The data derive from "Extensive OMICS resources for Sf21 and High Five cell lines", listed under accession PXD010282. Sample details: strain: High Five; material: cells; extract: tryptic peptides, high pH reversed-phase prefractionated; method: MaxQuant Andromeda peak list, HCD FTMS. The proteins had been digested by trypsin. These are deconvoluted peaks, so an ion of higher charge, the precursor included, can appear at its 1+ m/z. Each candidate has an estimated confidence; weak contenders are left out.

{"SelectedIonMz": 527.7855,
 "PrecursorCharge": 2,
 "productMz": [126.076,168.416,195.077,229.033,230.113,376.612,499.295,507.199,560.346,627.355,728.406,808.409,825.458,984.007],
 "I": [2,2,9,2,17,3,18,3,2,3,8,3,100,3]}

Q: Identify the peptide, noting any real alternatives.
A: TQPTQPINR
Chance of being right: 99%

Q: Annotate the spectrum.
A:
y(7) 825.46
y(4) 499.30
b(2) 230.11
y(6) 728.41
y(5) 627.36

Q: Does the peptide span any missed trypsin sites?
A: Missed cleavages: none.

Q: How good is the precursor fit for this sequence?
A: With a calculated m/z of 527.7856, the error comes to -0.2 ppm.